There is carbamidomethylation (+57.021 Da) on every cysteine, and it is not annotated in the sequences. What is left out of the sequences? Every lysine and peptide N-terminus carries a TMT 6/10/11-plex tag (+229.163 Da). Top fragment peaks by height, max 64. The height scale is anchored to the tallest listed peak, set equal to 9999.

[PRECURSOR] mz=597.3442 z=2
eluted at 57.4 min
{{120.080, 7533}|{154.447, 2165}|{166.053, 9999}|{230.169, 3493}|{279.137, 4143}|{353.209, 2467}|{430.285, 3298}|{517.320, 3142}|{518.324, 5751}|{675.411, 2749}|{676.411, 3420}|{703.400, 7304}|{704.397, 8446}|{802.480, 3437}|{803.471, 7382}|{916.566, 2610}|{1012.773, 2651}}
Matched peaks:
* 166.053 = y(1)
* 230.169 = tag ion
* 279.137 = y(2)
* 430.285 = b(2)
* 517.320 = b(3)
* 703.400 = b(4)
* 802.480 = b(5)
Putative peptide: LSSWVLLM(ox)
Conf.: 99%
Elemental formula: C53[13C]4H93N10[15N]O14S | Precursor mass error: +0.8 ppm | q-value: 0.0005 | Protein: Alpha-1-antitrypsin (SERPINA1, P01009) | Position in protein: 259-266 | Taxon: Homo sapiens | Precursor neutral mass: 1192.674 Da | Specificity: one end was not made by the enzyme | Residues the ladder does not order: L1-S2

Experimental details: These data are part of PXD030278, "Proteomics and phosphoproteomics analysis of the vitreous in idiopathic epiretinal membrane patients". Species: Homo sapiens. Sample details: material: vitreous humor. Digestion enzyme: trypsin. Mass spectrometer Orbitrap Exploris 480, fragmentation HCD.